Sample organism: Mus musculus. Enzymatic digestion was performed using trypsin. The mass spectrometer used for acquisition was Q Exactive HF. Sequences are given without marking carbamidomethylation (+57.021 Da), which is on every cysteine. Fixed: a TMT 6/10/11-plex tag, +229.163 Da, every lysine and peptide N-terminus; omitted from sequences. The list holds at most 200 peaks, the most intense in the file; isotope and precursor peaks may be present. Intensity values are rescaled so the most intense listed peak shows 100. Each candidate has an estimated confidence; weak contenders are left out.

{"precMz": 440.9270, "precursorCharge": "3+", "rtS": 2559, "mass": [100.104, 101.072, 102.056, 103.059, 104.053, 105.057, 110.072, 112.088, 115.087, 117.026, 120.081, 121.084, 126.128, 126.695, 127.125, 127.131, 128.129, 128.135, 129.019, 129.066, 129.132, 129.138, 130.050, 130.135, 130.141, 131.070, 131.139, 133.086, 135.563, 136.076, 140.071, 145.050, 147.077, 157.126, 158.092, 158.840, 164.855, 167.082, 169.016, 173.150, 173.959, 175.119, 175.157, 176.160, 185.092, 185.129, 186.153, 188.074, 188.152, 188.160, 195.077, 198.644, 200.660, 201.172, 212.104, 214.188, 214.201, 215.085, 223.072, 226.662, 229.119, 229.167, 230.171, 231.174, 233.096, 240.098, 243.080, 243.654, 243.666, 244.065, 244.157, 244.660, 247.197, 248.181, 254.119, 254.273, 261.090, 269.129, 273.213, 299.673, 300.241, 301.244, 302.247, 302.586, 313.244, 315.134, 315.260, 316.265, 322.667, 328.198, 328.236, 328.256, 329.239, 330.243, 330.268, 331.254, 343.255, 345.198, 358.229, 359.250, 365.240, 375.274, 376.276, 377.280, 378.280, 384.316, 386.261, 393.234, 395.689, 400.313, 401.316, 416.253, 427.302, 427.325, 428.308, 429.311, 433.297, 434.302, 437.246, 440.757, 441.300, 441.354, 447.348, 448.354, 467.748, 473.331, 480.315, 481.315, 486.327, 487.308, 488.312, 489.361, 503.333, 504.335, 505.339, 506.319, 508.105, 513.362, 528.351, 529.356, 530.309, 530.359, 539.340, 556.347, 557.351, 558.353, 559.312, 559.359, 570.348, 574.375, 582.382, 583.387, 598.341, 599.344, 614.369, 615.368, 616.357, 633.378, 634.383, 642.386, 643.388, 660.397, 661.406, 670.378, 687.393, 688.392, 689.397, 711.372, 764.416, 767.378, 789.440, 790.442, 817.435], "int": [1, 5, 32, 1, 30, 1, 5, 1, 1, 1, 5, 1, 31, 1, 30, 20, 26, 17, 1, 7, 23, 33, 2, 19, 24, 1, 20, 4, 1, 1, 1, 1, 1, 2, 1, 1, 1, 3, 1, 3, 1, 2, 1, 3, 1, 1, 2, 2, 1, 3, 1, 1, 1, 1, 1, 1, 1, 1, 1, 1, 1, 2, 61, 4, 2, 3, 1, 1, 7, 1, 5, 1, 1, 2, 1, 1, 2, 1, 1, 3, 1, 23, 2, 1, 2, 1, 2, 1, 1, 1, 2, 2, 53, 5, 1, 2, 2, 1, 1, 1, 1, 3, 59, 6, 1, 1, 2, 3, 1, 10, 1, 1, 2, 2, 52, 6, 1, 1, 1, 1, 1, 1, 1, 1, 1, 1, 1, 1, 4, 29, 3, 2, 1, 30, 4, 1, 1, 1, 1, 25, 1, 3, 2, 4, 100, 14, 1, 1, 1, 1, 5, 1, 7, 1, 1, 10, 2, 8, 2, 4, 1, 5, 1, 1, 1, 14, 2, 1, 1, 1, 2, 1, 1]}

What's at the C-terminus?
K (lysine).

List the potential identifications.
VVEMEQK
Probability: 99%

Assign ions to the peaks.
557.35 is b3, 230.17 is whole tag, 376.28 is y1, 329.24 is b1, 428.31 is b2, 129.14 is reporter ion, 102.06 is immonium E, 126.13 is reporter ion, 104.05 is immonium M, 504.34 is y2, 127.13 is reporter ion, 487.31 is y2-NH3, 128.13 is reporter ion, 529.36 is a3, 130.14 is reporter ion, 301.24 is a1, 129.13 is reporter ion, 131.14 is reporter ion, 127.13 is reporter ion, 130.14 is reporter ion, 128.14 is reporter ion, 558.35 is b3 13C, 688.39 is b4, 615.37 is y3-H2O, 400.31 is a2, 633.38 is y3, 429.31 is b2 13C, 377.28 is y1 13C, 244.16 is y2-NH3++, 101.07 is immonium Q, 660.40 is a4, 330.24 is b1 13C, 505.34 is y2 13C, 486.33 is y2-H2O, 231.17 is whole tag 13C, 530.36 is a3 13C, 488.31 is y2-NH3 13C, 689.40 is b4 13C, 616.36 is y3-NH3, 302.25 is a1 13C, 261.09 is int. EM, 233.10 is int. EM-CO, 539.34 is b3-H2O, 789.44 is a5, 634.38 is y3 13C, 817.44 is b5, 359.25 is y1-NH3, 244.66 is y2-NH3++ 13C, 670.38 is b4-H2O, 401.32 is a2 13C, 243.08 is int. EM-H2O, 764.42 is y4, 105.06 is immonium M 13C, 103.06 is immonium E 13C, 559.36 is b3 13C2, 229.12 is int. VE, 790.44 is a5 13C, 661.41 is a4 13C, 378.28 is y1 13C2

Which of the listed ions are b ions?
b1, b2, b3, b4 and b5.

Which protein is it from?
Nebulin (Neb, A0A571BF58), residues 7332 to 7338 (other genes whose proteins hold it: 1).